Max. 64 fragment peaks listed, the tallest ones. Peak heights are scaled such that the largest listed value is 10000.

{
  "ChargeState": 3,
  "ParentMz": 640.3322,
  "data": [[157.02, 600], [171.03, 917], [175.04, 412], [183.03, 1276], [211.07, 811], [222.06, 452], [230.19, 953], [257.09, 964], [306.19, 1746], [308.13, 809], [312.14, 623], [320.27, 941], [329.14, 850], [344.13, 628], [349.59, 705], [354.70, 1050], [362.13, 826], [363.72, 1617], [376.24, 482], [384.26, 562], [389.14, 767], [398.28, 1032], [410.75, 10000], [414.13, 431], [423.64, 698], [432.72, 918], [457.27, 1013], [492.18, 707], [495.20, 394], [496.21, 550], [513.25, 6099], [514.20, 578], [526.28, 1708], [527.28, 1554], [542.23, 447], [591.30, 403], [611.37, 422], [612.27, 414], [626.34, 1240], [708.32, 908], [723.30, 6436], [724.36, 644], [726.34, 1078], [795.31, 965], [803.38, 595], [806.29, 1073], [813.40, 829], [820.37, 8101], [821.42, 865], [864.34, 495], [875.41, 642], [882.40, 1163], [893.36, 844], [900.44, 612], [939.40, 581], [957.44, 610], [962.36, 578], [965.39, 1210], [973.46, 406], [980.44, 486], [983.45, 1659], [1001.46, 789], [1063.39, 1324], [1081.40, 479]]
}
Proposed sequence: [TMT6plex]-NLS[Phospho]LSSSTPPLPSPGR, fairly high / [TMT6plex]-NLSLS[Phospho]SSTPPLPSPGR, very low
The peaks do not settle the modification site.
Modified residues: a TMT 6/10/11-plex tag on the N-terminus and phosphorylation on S3
Elemental formula: C77[13C]4H137N21[15N]O29P
Calculated monoisotopic mass: 1917.9764 Da
From protein: WAS/WASL-interacting protein family member 1 (WIPF1, O43516)
Taxon: Homo sapiens
Residues whose order the peaks leave open: S3-T8, P12-S13, P14-G15
Peak assignments (top candidate): y8 2+ (410.75), y8 (820.37), y7 (723.30), y5 (513.25), b3-H3PO4 (526.28), y6 (626.34), b5-H3PO4 (726.34), b5-H2O (806.29), y4-H2O (398.28), b2 (457.27), y5 2+ (257.09), y8 isotope (821.42), y3 (329.14), b6-H2O (893.36), b6-H3PO4 (813.40), y7 2+ (362.13), b8-H3PO4 (1001.46), y7 isotope (724.36), b1 (344.13), y3-NH3 (312.14), b7-H3PO4 (900.44), y1-H2O (157.02), y8-NH3 (803.38), y5 isotope (514.20), b7-H2O (980.44), y1 (175.04), y5-H2O (495.20)

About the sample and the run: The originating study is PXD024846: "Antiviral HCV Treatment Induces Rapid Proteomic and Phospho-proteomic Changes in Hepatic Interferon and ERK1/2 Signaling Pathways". Source organism: Homo sapiens. Sample details: material: liver biopsy; clinical group: chronic hepatitis C virus infection; treatment: before and after direct-acting antiviral therapy mixed in TMT plex. The data come from Orbitrap Fusion. Expect fragment mass errors of up to 0.5 m/z.